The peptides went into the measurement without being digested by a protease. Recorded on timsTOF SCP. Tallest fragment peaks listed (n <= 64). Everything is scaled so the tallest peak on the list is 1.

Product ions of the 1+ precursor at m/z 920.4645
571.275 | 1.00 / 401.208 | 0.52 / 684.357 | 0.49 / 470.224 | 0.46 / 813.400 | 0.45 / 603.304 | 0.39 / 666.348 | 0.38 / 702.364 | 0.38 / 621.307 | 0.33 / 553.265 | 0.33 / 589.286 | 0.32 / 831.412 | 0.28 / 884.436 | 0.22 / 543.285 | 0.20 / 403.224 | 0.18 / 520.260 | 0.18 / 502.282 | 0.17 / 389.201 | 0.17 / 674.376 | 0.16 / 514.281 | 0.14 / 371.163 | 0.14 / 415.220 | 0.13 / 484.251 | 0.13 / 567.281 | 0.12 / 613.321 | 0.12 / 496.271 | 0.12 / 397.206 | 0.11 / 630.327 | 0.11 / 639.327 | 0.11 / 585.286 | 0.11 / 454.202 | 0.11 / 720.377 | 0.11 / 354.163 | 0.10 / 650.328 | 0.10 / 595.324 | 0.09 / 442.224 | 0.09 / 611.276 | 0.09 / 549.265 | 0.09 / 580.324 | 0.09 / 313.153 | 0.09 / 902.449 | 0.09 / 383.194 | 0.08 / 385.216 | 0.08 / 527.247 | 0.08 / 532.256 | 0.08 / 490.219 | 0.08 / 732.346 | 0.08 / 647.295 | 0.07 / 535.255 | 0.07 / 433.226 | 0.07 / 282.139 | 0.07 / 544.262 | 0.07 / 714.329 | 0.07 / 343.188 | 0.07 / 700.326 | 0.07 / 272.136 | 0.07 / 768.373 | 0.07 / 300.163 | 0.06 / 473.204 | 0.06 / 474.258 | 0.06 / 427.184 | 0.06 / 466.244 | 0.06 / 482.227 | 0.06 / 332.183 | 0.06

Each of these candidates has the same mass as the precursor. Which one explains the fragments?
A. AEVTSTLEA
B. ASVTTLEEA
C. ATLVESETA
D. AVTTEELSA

Option A: AEVTSTLEA.

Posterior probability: 0.99
Assignments: b3 (300.163), y3 (332.183), b4-H2O (383.194), int(VTST) (389.201), b4 (401.208), int(TSTL) (403.224), y4-H2O (415.220), y4 (433.226), b5-H2O (470.224), y5 (520.260), b6-H2O (571.275), b6 (589.286), y6-H2O (603.304), y6 (621.307), a7 (674.376), b7-H2O (684.357), b7 (702.364), y7 (720.377), b8-H2O (813.400), b8 (831.412), prec-H2O (902.449)